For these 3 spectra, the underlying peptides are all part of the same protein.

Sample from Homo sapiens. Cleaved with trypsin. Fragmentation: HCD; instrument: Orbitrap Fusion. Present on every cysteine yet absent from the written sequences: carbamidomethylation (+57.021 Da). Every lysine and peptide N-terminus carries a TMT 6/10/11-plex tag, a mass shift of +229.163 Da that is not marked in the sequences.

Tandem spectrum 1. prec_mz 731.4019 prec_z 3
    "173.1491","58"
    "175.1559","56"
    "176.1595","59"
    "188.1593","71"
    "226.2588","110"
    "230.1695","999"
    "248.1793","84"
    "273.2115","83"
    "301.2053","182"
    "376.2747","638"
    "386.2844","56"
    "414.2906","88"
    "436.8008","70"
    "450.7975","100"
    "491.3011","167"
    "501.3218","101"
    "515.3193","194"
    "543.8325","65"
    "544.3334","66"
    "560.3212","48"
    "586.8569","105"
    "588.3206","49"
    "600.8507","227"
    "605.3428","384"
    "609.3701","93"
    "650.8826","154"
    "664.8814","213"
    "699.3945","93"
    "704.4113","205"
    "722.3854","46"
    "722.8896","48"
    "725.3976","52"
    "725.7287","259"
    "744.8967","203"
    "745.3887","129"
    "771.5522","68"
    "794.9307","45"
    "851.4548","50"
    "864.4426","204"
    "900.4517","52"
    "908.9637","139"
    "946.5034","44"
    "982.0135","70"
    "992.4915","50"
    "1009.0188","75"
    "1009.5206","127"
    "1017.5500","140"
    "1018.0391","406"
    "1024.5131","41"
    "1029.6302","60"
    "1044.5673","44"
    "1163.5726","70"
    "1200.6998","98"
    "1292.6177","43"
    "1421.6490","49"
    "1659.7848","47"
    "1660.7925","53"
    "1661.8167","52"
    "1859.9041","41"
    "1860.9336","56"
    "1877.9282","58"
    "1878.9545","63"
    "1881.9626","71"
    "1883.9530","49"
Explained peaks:
y1	376.2747
y2	491.3011
y3	605.3428
y4	704.4113
y5	864.4426
y6	992.4915
y8	1163.5726
y9	1292.6177
y10	1421.6490
y12²⁺	946.5034
b1	301.2053
b2	414.2906
b3	771.5522
b4²⁺	450.7975
b5	1029.6302
b5²⁺	515.3193
b6²⁺	543.8325
b7	1200.6998
b7²⁺	600.8507
b8²⁺	664.8814
b9²⁺	744.8967
b11²⁺	851.4548
b12²⁺	908.9637
y3-NH3	588.3206
b12-NH3²⁺	900.4517
a1	273.2115
parent-H2O³⁺	725.3976
parent-NH3³⁺	725.7287
cleaved tag	230.1695
b6²⁺ M+1	544.3334
Best candidate: ALKEEGNQCVNDK - 99%

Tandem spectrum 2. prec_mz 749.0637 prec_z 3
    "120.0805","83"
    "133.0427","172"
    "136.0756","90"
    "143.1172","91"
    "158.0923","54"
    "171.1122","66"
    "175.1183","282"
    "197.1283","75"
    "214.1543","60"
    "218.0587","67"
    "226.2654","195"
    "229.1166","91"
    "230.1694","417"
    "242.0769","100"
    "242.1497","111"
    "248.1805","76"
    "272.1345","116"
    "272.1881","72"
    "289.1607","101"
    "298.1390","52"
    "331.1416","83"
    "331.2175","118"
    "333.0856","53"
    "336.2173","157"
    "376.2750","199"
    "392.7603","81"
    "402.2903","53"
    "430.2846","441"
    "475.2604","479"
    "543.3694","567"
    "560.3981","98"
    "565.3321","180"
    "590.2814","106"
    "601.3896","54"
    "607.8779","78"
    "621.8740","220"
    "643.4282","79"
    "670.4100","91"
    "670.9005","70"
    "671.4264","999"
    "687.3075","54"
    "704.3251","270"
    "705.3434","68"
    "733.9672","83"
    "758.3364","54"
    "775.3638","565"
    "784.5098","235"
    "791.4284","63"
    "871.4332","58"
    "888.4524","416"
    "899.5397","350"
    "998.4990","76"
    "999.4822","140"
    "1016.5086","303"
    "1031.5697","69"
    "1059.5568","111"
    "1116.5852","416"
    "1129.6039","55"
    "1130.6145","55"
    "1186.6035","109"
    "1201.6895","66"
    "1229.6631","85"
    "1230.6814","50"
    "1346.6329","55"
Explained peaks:
y1	175.1183
y2	289.1607
y4	475.2604
y5	590.2814
y6	704.3251
y7	775.3638
y8	888.4524
y9	1016.5086
y10	1129.6039
y11	1186.6035
y12	1346.6329
b1	331.2175
b2	430.2846
b3	543.3694
b4	671.4264
b5	784.5098
b6	899.5397
b7	1059.5568
b8	1116.5852
b9	1229.6631
y1-NH3	158.0923
y2-NH3	272.1345
y6-NH3	687.3075
y7-NH3	758.3364
y8-NH3	871.4332
y9-H2O	998.4990
y9-NH3	999.4822
a2	402.2903
a4	643.4282
a7	1031.5697
internal-GL-CO	143.1172
internal-GL	171.1122
internal-LQ-CO	214.1543
internal-CG	218.0587
internal-ID	229.1166
internal-LQ	242.1497
internal-CGL	331.1416
internal-DCG	333.0856
C(cam) immonium	133.0427
cleaved tag	230.1694
y10 M+1	1130.6145
Best candidate: TVLQIDCGLQLANDSVNR - 99%

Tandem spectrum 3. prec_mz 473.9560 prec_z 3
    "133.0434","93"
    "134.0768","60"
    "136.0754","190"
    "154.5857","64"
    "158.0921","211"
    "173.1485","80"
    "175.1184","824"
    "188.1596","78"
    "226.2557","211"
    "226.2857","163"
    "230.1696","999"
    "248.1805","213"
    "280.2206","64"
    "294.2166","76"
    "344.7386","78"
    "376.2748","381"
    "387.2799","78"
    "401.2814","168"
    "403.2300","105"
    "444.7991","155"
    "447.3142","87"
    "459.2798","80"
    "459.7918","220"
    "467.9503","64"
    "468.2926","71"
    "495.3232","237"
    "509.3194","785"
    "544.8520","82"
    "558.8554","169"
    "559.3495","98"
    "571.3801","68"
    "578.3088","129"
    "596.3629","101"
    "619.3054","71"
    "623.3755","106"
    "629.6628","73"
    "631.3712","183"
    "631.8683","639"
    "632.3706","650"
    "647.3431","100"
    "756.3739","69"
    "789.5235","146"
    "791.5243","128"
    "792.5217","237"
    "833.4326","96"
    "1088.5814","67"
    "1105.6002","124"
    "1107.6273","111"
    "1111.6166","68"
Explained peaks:
y1	175.1184
y3	403.2300
y5	619.3054
y7	833.4326
b1²⁺	294.2166
b2²⁺	344.7386
b3²⁺	401.2814
b4²⁺	444.7991
b5²⁺	509.3194
b6²⁺	558.8554
b7²⁺	623.3755
y1-NH3	158.0921
parent-H2O³⁺	467.9503
cleaved tag	230.1696
Best candidate: KTLSEVER - 99%

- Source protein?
  Sperm-associated antigen 1 (SPAG1, Q07617).

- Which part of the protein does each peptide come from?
  KTLSEVER (314-321), TVLQIDCGLQLANDSVNR (546-563), ALKEEGNQCVNDK (625-637).

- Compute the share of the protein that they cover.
  Of the 926 residues in the protein, the peptides cover 39, or 4%.